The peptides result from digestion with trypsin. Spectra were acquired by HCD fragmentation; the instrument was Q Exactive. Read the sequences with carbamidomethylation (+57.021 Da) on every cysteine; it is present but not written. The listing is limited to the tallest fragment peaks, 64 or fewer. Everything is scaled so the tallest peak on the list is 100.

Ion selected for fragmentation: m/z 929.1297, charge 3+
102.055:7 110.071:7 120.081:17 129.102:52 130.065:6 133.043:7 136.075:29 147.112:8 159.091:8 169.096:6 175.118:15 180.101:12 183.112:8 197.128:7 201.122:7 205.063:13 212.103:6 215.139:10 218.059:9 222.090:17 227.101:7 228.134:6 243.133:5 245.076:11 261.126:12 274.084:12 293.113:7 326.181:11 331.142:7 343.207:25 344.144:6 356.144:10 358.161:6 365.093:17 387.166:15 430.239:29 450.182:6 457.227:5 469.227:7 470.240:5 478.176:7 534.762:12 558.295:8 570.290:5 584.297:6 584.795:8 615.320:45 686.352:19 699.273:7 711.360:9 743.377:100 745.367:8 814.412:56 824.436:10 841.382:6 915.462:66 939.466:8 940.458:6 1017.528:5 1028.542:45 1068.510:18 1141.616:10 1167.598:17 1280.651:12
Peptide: AGVKPEEIDEVIM(+15.99)GCILTAGAGQSPAR (0.99)
Theoretical neutral mass: 2784.3786 Da
Precursor error: -4.1 ppm
Bond coverage: 18 of 26
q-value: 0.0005
Interpreted peaks: 102.055: immonium E | 133.043: immonium C(cam) | 169.096: int. PA | 175.118: y1 | 197.128: int. LT-H2O | 205.063: int. M(+15.99)G | 215.139: int. LT | 218.059: int. GC | 227.101: int. PE | 228.134: b3 | 243.133: int. EI | 245.076: int. DE | 261.126: int. IM(+15.99) | 326.181: y3-NH3 | 331.142: int. GCI | 343.207: y3 | 344.144: int. DEV | 356.144: int. PEE | 358.161: int. EID | 365.093: int. M(+15.99)GC | 430.239: y4 | 457.227: int. IDEV | 469.227: int. PEEI | 470.240: b9++ | 478.176: int. IM(+15.99)GC | 534.762: b10++ | 558.295: y5 | 584.297: b11++ | 584.795: b11++ isotope | 615.320: y6 | 686.352: y7 | 711.360: b7 | 743.377: y8 | 814.412: y9 | 824.436: b8 | 915.462: y10 | 939.466: b9 | 1028.542: y11 | 1068.510: b10 | 1141.616: y12 | 1167.598: b11 | 1280.651: b12